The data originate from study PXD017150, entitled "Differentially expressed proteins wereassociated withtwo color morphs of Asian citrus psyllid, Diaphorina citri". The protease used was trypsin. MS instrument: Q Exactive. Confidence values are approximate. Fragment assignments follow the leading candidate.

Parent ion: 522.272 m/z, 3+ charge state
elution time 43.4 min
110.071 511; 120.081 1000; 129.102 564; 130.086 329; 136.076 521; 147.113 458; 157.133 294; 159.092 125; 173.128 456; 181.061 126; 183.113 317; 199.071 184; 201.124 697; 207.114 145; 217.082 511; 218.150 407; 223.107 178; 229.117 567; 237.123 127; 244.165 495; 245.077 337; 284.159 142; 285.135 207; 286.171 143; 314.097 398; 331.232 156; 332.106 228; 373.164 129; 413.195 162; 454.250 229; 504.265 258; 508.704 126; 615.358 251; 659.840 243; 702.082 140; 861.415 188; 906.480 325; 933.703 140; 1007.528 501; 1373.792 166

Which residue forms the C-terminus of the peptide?
K = lysine.

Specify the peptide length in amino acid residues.
Residue count: 13.

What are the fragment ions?
| m/z | ion |
|---|---|
| 147.11 | y1 |
| 218.15 | y2 |
| 331.23 | y3 |
| 615.36 | y5 |
| 906.48 | y7 |
| 1007.53 | y8 |
| 504.27 | y8^2 |
| 229.12 | b2 |
| 129.10 | y1-H2O |
| 130.09 | y1-NH3 |
| 659.84 | y11-H2O^2 |
| 201.12 | a2 |
| 199.07 | internal ES-H2O |
| 217.08 | internal ES |
| 245.08 | internal DE |
| 285.14 | internal HF |
| 314.10 | internal DES-H2O |
| 332.11 | internal DES |
| 110.07 | imm. H |
| 120.08 | imm. F |
| 136.08 | imm. Y |

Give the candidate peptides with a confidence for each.
- LDESLTYQHFLAK: high, 99%

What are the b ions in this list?
b2.

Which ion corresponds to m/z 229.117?
The identity of the m/z 229.117 peak is b2: the first 2 residues (LD), charge 1+.

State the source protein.
Spectrin alpha chain (LOC103516242, A0A1S3DD98), residues 1813 to 1825; it is shared, with other genes numbering 3.

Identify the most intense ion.
m/z 120.081 corresponds to imm. F, i.e. the immonium ion of phenylalanine.